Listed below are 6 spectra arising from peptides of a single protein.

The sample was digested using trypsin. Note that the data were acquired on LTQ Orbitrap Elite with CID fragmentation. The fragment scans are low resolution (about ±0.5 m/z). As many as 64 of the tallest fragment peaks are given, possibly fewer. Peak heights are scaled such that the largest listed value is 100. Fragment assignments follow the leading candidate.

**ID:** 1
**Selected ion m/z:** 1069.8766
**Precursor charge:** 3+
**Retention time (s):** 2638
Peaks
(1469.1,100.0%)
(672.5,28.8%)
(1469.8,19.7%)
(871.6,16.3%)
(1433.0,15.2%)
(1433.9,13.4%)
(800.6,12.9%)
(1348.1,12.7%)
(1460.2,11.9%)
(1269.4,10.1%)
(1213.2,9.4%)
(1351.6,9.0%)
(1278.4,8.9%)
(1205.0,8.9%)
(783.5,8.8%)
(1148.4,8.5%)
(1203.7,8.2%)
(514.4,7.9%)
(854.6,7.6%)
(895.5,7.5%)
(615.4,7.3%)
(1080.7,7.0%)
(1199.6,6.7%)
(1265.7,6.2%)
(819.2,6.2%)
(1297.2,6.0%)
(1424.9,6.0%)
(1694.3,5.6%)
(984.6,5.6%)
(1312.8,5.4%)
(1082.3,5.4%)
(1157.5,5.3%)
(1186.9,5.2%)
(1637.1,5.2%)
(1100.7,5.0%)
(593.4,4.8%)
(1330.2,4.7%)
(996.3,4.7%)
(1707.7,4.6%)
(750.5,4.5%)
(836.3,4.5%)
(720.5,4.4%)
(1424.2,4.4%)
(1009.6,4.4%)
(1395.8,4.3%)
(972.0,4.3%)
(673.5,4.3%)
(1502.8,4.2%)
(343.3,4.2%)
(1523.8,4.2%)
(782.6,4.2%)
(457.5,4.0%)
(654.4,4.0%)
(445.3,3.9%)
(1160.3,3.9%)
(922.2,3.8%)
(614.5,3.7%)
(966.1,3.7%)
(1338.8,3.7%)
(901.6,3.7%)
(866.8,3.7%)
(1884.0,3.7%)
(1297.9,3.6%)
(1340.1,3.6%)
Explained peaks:
* 343.3 = y3 +APR
* 457.5 = y4 +N
* 514.4 = y5 +G
* 615.4 = y6 +T
* 672.5 = y7 +G
* 800.6 = y8 +Q
* 871.6 = y9 +A
* 984.6 = y10 +L
* 1199.6 = y12 +QS
* 1312.8 = y13 +L
* 1157.5 = y23^2
* 1278.4 = y25^2 +LE
* 895.5 = b7
* 1009.6 = b8 +N
* 1080.7 = b9 +A
* 1265.7 = b11 +NA
* 1523.8 = b13 +EE
* 1205.0 = b22^2
* 1348.1 = b25^2 +QGT
* 1469.1 = b28^2 +GNA
* 654.4 = y7-H2O
* 782.6 = y8-H2O
* 783.5 = y8-NH3
* 1148.4 = y23-H2O^2
* 996.3 = b18-H2O^2
* 1160.3 = b21-H2O^2
* 1338.8 = b25-H2O^2
* 673.5 = y7 M+1
Proposed peptides: {"INVYYLENANAEELASTLQSLAQGTGNAPR": "99%"}

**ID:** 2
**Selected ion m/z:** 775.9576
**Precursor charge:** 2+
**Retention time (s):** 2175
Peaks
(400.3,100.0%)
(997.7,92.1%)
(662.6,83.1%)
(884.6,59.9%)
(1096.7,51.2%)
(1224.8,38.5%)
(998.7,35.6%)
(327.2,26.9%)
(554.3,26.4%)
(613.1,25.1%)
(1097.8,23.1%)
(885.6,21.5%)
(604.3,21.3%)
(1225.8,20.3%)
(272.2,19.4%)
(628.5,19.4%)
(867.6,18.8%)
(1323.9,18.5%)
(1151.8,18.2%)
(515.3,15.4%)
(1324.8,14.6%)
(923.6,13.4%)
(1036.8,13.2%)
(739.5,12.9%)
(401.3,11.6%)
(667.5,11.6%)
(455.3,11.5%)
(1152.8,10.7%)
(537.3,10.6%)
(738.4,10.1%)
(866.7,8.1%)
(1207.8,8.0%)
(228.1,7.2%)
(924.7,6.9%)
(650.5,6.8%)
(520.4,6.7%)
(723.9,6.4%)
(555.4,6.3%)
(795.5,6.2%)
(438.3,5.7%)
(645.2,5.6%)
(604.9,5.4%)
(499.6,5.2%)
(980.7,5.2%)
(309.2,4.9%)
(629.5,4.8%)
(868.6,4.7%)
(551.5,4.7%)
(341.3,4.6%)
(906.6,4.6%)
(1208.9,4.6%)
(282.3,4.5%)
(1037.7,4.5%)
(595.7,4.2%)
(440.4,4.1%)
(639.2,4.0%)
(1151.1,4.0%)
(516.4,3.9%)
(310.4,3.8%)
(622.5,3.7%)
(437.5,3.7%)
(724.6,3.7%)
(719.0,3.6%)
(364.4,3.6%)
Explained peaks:
* 272.2 = y2 +PR
* 400.3 = y3 +K
* 515.3 = y4 +D
* 628.5 = y5 +L
* 884.6 = y7 +QQ
* 997.7 = y8 +I
* 499.6 = y8^2
* 1096.7 = y9 +V
* 1224.8 = y10 +Q
* 613.1 = y10^2
* 1323.9 = y11 +V
* 662.6 = y11^2
* 719.0 = y12^2 +I
* 228.1 = b2 +NI
* 327.2 = b3 +V
* 455.3 = b4 +Q
* 554.3 = b5 +V
* 667.5 = b6 +I
* 795.5 = b7 +Q
* 923.6 = b8 +Q
* 1036.8 = b9 +L
* 1151.8 = b10 +D
* 738.4 = y6-H2O
* 739.5 = y6-NH3
* 866.7 = y7-H2O
* 867.6 = y7-NH3
* 980.7 = y8-NH3
* 1207.8 = y10-NH3
* 309.2 = b3-H2O
* 438.3 = b4-NH3
* 537.3 = b5-NH3
* 650.5 = b6-NH3
* 906.6 = b8-NH3
* 401.3 = y3 M+1
* 516.4 = y4 M+1
* 555.4 = b5 M+1
* 629.5 = y5 M+1
* 868.6 = y7-NH3 M+1
* 885.6 = y7 M+1
* 924.7 = b8 M+1
* 998.7 = y8 M+1
* 1037.7 = b9 M+1
* 1097.8 = y9 M+1
* 1152.8 = b10 M+1
* 1208.9 = y10-NH3 M+1
* 1225.8 = y10 M+1
* 1324.8 = y11 M+1
Proposed peptides: {"NIVQVIQQLDKPR": "99%"}

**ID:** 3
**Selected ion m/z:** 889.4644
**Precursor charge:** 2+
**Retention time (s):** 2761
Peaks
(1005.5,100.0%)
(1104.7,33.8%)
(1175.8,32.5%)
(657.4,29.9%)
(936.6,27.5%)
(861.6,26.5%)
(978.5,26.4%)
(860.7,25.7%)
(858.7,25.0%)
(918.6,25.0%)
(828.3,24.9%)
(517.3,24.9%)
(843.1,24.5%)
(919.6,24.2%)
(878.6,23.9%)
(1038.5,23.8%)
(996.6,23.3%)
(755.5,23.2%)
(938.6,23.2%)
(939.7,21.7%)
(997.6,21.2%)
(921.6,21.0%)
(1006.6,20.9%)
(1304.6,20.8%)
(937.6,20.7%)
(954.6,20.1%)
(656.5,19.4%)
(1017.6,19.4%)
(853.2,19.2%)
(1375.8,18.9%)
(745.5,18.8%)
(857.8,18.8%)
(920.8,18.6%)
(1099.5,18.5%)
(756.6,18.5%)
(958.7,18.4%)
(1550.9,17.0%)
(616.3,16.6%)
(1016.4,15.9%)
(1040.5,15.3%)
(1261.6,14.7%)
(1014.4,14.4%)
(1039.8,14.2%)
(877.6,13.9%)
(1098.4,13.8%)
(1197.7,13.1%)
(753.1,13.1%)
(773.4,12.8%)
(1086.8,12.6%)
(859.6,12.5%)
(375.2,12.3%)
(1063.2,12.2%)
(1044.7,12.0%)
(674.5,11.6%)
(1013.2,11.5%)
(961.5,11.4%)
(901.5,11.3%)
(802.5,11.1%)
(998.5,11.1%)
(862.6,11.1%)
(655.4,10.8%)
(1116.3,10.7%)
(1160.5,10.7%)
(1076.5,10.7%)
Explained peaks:
* 517.3 = y4
* 616.3 = y5 +V
* 1005.5 = y8 +IM[Oxidation]E
* 1104.7 = y9 +V
* 1175.8 = y10 +A
* 1304.6 = y11 +E
* 1550.9 = y13 +FV
* 375.2 = b3 +QVF
* 674.5 = b6 +VEA
* 773.4 = b7 +V
* 1261.6 = b11
* 1375.8 = b12 +N
* 657.4 = b6-NH3
* 755.5 = b7-H2O
* 1006.6 = y8 M+1
Proposed peptides: {"QVFVEAVIM[Oxidation]EVNLDR": "99%"}

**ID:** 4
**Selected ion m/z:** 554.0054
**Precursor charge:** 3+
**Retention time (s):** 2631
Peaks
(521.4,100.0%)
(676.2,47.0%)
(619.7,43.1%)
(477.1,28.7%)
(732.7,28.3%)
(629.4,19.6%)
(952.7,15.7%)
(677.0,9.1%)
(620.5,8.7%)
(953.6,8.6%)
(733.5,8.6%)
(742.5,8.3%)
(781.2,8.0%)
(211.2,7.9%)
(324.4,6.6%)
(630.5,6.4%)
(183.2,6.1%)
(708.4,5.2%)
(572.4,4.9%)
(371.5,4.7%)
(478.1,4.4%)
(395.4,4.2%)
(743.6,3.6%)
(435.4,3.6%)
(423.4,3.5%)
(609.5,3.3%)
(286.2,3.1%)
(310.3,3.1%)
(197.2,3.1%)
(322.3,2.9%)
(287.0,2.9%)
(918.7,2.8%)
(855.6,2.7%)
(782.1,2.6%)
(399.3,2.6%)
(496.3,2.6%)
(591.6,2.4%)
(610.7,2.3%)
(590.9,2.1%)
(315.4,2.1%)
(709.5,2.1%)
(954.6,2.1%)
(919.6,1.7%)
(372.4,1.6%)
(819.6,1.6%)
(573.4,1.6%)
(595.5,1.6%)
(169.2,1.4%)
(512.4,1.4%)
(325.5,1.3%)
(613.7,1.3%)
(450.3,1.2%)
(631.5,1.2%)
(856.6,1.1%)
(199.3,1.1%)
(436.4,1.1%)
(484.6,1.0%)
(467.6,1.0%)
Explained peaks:
* 322.3 = y2 +FR
* 435.4 = y3 +L
* 572.4 = y4 +H
* 629.4 = y5 +G
* 315.4 = y5^2
* 742.5 = y6 +L
* 855.6 = y7 +L
* 952.7 = y8 +P
* 477.1 = y8^2
* 590.9 = y10^2 +DI
* 619.7 = y11^2 +G
* 676.2 = y12^2 +L
* 732.7 = y13^2 +L
* 781.2 = y14^2 +P
* 521.4 = y14^3
* 197.2 = b2 +VP
* 310.3 = b3 +L
* 423.4 = b4 +L
* 708.4 = b7 +GDI
* 918.7 = b9 +PL
* 395.4 = a4
* 436.4 = y3 M+1
* 573.4 = y4 M+1
* 630.5 = y5 M+1
* 709.5 = b7 M+1
* 856.6 = y7 M+1
* 919.6 = b9 M+1
* 953.6 = y8 M+1
Proposed peptides: {"VPLLGDIPLLGHLFR": "99%"}

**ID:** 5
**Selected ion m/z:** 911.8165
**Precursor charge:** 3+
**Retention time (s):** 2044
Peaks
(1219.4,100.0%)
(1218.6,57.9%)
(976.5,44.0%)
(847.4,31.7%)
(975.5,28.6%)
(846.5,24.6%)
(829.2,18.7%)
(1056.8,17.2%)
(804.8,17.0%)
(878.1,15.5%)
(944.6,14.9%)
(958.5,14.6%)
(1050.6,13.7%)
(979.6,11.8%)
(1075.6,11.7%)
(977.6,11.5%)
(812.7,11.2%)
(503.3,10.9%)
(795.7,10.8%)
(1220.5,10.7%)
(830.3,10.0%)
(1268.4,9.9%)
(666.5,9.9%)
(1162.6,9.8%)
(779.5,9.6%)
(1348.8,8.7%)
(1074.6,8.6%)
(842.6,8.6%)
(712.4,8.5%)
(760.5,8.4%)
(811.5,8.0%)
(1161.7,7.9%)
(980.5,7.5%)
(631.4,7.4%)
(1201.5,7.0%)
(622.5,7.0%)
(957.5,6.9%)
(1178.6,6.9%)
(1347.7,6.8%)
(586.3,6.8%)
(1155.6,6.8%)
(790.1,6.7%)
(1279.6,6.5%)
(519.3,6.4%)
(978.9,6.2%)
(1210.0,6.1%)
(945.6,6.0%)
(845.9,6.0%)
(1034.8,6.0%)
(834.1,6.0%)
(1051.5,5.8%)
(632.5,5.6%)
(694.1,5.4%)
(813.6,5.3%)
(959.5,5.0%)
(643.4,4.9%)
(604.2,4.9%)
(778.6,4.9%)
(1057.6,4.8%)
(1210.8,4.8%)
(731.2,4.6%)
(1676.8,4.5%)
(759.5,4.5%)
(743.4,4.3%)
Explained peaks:
* 519.3 = y5
* 666.5 = y6 +F
* 779.5 = y7 +L
* 979.6 = y9 +AE
* 1050.6 = y10 +A
* 1178.6 = y11 +Q
* 1279.6 = y12 +T
* 790.1 = y15^2 +PTT
* 1056.8 = y22^2
* 1218.6 = y25^2 +PAR
* 1268.4 = y26^2 +V
* 622.5 = b6
* 944.6 = b10
* 1155.6 = b13 +PGG
* 778.6 = b17^2
* 842.6 = b18^2 +Q
* 878.1 = b19^2 +A
* 1034.8 = b22^2 +AEL
* 945.6 = b10 M+1
* 980.5 = y9 M+1
* 1051.5 = y10 M+1
Proposed peptides: {"TPVPARPPGAPGGPTTTQAAELFSGEVK": "99%"}

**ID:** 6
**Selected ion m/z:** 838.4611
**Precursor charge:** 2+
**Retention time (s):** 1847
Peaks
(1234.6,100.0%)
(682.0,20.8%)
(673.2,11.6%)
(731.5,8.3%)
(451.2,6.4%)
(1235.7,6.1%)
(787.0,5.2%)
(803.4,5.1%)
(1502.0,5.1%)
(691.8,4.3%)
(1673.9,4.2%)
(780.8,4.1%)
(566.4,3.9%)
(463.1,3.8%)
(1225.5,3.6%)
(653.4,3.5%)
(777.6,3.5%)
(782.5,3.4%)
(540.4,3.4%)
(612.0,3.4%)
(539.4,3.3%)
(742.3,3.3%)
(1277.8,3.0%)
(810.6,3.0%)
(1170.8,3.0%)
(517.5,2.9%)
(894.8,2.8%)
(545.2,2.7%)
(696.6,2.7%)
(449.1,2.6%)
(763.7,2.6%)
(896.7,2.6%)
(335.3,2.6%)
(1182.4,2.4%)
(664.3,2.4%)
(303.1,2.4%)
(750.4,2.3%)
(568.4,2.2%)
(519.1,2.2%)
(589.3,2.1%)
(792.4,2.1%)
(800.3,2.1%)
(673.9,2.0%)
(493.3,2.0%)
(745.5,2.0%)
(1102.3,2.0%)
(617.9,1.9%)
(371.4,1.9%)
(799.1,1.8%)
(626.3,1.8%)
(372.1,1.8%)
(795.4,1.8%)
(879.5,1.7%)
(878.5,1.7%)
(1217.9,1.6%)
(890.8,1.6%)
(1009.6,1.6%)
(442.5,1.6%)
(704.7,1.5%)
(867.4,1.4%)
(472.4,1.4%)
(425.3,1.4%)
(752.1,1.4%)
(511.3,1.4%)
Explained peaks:
* 451.2 = y3 +YIR
* 566.4 = y4 +D
* 653.4 = y5 +S
* 782.5 = y6 +E
* 1234.6 = y10
* 682.0 = y11^2 +K
* 731.5 = y12^2 +V
* 539.4 = b5
* 894.8 = b8 +QIN
* 1502.0 = b13
* 878.5 = y7-H2O
* 673.2 = y11-H2O^2
* 763.7 = b7-NH3
* 1235.7 = y10 M+1
Proposed peptides: {"LTVKPQINESDYIR": "99%"}

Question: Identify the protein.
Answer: General secretion pathway protein D (gspD, Q1D9E0, Myxococcus xanthus).

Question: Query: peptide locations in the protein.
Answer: INVYYLENANAEELASTLQSLAQGTGNAPR (339-368), TPVPARPPGAPGGPTTTQAAELFSGEVK (371-398), NIVQVIQQLDKPR (419-431), QVFVEAVIMEVNLDR (433-447), LTVKPQINESDYIR (606-619), VPLLGDIPLLGHLFR (674-688).

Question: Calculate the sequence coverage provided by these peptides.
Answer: The peptides include 115 of the 863 residues of the protein (13%).